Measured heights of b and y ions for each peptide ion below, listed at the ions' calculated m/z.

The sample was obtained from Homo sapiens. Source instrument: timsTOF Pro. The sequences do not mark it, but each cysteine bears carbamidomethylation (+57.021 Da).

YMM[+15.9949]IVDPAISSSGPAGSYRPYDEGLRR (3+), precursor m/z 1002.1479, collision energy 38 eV
442.146 210 b3
503.259 266 y8++
555.231 354 b4
630.368 435 y5
654.299 81 b5
769.326 999 b6
934.456 459 y17++
1034.514 596 y19++
1050.500 177 b9
1118.559 830 y21++
1137.532 427 b10
1176.072 500 y22++
1225.607 604 y23++

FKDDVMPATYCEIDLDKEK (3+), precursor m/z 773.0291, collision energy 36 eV
260.142 200 y4++
276.155 321 y2
276.171 348 b2
303.150 209 b5++
316.684 426 y5++
391.198 200 b3
404.250 517 y3
430.740 839 y7++
495.261 326 y8++
503.239 348 b9++
506.225 369 b4
519.277 395 y4
575.276 508 y9++
584.771 56 b10++
605.293 204 b5
632.361 256 y5
656.808 174 y10++
707.332 369 y11++
729.307 300 b12++
736.333 999 b6
742.851 226 y12++
747.388 508 y6
791.377 721 y13++
833.386 56 b7
843.363 130 b14++
856.897 278 y14++
860.472 182 y7
904.423 87 b8
906.431 248 y15++
963.945 365 y16++
989.515 413 y8
1005.471 143 b9
1021.458 578 y17++
1021.466 135 b17++
1085.506 130 y18++
1149.546 191 y9
1168.534 213 b10
1312.609 230 y10
1581.746 48 y13

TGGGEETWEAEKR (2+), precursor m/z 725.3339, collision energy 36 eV
273.119 125 b4
303.214 999 y2
402.162 235 b5
503.294 159 y4
531.205 130 b6
632.252 173 b7
632.336 93 y5
818.332 98 b8
818.416 64 y6
919.463 64 y7
1018.411 156 b10
1048.506 66 y8
1147.454 24 b11
1234.570 61 y10
1275.549 51 b12